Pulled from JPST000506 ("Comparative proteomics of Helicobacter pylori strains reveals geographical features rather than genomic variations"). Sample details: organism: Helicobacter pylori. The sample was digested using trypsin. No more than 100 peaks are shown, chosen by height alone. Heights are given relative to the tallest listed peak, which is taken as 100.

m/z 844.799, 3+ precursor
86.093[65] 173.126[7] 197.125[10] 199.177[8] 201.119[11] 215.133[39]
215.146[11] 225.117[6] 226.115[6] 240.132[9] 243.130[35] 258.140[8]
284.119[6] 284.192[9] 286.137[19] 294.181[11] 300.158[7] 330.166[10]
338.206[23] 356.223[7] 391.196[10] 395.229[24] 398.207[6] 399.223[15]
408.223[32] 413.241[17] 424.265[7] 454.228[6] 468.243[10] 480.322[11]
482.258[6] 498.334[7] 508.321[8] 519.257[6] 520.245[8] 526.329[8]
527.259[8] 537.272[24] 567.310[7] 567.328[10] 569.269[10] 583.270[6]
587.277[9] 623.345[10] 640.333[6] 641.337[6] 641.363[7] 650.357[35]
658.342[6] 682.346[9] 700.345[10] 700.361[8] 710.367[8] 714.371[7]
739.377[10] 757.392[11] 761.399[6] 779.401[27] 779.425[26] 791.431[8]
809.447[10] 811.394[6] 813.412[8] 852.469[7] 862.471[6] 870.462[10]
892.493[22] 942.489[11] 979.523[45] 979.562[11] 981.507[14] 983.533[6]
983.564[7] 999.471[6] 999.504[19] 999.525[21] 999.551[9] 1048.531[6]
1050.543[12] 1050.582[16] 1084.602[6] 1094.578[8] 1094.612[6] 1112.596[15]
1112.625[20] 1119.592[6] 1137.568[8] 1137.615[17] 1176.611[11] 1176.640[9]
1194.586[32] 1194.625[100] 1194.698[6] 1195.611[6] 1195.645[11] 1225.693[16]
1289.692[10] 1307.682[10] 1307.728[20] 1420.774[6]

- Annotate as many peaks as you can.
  {"243.130": "b(2)", "294.181": "y(2)", "330.166": "internal SLE", "338.206": "b(3)-H2O", "356.223": "b(3)", "391.196": "y(3)-NH3", "395.229": "b(4)-H2O", "408.223": "y(3)", "413.241": "b(4)", "498.334": "a(5)", "508.321": "b(5)-H2O", "519.257": "y(4)-H2O", "520.245": "y(4)-NH3", "526.329": "b(5)", "537.272": "y(4)", "623.345": "b(6)-H2O", "641.363": "b(6)", "650.357": "y(5)", "710.367": "b(7)-H2O", "761.399": "y(6)-H2O", "779.401": "y(6)", "809.447": "b(8)-H2O", "892.493": "y(7)", "942.489": "b(9)", "979.523": "y(8)", "981.507": "b(10)-H2O", "999.504": "b(10)", "1050.543": "y(9)", "1084.602": "a(11)", "1094.578": "b(11)-H2O", "1112.596": "b(11)", "1119.592": "y(10)-H2O", "1137.568": "y(10)", "1176.611": "y(11)-H2O", "1194.586": "y(11)", "1225.693": "b(12)", "1289.692": "y(12)-H2O", "1307.682": "y(12)", "1420.774": "y(13)"}

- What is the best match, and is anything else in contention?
  1) EILGIDSVDGLLIGSASLELENFK 99%

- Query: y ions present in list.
  y2, y3, y4, y5, y6, y7, y8, y9, y10, y11, y12 and y13.